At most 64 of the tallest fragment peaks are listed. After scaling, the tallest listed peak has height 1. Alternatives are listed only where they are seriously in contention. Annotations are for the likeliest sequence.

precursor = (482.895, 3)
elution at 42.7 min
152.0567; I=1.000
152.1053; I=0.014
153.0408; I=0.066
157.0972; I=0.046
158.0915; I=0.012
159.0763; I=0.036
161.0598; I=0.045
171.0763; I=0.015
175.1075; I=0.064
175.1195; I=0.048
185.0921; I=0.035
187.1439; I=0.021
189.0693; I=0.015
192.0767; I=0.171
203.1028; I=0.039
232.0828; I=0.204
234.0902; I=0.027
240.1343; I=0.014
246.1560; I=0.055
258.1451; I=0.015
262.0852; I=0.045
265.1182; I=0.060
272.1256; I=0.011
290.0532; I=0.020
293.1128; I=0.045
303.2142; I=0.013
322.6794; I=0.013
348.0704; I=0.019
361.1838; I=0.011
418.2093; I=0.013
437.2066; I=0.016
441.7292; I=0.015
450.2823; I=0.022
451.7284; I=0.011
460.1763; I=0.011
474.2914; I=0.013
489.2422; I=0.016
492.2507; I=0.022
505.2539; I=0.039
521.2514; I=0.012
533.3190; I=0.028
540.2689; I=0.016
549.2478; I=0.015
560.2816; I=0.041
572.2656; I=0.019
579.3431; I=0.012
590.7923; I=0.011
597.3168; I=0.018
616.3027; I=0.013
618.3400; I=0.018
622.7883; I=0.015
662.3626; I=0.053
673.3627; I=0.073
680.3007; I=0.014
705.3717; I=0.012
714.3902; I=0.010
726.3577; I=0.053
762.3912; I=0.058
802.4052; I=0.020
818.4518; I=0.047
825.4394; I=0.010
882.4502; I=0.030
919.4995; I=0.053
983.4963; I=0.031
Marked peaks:
  175.1075 a2
  185.0921 b2-H2O
  203.1028 b2
  303.2142 y2
  441.7292 y7++
  450.2823 y3
  492.2507 y8++
  533.3190 y4-CH4SO
  540.2689 y9-CH4SO++
  572.2656 y9++
  590.7923 y10-CH4SO++
  597.3168 y4
  622.7883 y10++
  662.3626 y5-CH4SO
  726.3577 y5
  818.4518 y7-CH4SO
  882.4502 y7
  919.4995 y8-CH4SO
  983.4963 y8
Top hit: TTTC(cam)TGVEM(ox)FRK
Confidence: 0.90
Runners-up: none found
PTMs: carbamidomethylation on C4 and oxidation on M9
Monoisotopic mass: 1445.6643 Da
Explained intensity: 19%
Bonds covered: 8 of 11
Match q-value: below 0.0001
Residues the ladder does not order: G6-V7, R11-K12

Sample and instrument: Species in the dataset: Alteromonas macleodii and Ruegeria pomeroyi DSS-3. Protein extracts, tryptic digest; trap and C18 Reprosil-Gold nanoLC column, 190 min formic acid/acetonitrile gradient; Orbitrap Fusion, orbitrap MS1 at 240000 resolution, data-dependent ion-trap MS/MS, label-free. Experimental condition: strain: DSS-3; material: cells; medium: glucose + acetate. Enzymatic digestion was performed using trypsin. The data come from Orbitrap Fusion.